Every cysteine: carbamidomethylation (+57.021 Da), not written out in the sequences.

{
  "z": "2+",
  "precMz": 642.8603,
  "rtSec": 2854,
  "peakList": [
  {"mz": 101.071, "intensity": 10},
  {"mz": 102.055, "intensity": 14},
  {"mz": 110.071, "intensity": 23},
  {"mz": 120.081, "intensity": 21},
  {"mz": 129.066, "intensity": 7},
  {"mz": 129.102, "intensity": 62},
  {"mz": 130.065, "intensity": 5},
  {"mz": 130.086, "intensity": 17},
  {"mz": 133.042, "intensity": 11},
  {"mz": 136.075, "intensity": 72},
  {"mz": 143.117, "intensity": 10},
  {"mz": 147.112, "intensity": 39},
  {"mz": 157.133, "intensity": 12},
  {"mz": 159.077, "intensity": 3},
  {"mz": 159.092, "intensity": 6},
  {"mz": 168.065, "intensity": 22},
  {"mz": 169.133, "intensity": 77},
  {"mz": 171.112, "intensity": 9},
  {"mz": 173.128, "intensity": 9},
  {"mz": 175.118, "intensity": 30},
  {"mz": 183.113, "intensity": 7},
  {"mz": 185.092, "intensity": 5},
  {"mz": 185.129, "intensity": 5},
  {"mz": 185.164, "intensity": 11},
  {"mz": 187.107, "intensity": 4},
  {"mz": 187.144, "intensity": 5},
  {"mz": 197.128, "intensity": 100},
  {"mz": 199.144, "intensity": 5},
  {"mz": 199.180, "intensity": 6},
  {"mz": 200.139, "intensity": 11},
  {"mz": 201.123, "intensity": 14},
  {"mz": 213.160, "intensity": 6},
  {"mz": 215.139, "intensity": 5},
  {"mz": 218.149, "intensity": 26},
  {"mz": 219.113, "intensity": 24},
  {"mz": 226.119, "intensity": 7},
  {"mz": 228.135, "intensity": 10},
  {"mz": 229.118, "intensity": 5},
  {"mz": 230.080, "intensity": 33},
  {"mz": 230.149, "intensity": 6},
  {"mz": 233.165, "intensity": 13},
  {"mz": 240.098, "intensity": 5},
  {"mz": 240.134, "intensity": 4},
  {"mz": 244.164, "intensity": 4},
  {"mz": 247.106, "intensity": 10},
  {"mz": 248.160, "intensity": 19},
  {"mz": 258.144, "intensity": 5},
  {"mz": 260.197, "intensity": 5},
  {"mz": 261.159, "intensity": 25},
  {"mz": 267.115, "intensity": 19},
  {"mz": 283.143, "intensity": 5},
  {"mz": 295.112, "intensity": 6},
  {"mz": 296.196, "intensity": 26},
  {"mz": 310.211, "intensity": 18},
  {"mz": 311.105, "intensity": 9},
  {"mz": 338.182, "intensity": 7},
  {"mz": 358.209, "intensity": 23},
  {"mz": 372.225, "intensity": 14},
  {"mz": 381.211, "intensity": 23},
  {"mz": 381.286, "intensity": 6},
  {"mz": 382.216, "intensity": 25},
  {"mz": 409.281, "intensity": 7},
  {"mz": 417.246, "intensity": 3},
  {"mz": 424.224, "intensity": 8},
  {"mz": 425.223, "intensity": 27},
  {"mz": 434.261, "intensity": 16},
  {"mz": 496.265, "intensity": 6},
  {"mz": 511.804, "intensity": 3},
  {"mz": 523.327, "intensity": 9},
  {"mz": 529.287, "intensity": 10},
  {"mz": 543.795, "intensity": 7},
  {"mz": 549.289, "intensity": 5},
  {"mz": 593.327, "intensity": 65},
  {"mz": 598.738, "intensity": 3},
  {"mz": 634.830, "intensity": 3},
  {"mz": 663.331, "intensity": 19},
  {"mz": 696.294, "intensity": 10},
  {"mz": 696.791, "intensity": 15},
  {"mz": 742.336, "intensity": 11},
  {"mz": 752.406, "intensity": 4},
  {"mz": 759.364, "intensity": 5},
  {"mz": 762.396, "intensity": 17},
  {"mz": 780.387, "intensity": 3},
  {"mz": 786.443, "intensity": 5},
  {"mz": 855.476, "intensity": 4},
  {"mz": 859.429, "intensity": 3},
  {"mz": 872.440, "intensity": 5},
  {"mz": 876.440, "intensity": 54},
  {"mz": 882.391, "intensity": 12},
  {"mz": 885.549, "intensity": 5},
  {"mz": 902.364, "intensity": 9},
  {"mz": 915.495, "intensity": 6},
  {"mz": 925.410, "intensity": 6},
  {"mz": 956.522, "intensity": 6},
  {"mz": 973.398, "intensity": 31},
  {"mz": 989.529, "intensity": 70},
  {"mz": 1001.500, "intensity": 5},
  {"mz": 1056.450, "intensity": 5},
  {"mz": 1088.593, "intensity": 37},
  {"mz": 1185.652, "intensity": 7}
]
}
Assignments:
147.112  y1 +K
248.160  y2 +T
434.261  y4 +SV
549.289  y5 +D
663.331  y6 +N
762.396  y7 +V
876.440  y8 +N
989.529  y9 +I
1088.593  y10 +V
1185.652  y11 +P
593.327  y11 2+
197.128  b2 +VP
296.196  b3 +V
409.281  b4 +I
523.327  b5 +N
129.102  y1-H2O
130.086  y1-NH3
230.149  y2-H2O
169.133  a2
381.286  a4
310.211  int(PVI)
First choice: VPVINVNDSVTK
Probability: 99%
Mods: none
Calculated mass: 1283.7085 Da
Mass error: -1.9 ppm
Intensity explained: 44%
Bond coverage: 10 of 11
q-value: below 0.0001
Source protein: Adenosylhomocysteinase (A0A7M6UV94)
Residues: 176-187
Protein's organism: Nasonia vitripennis

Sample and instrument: Organism: Nasonia vitripennis. Enzymatic digestion was performed using trypsin. Instrument for these spectra: Q Exactive HF.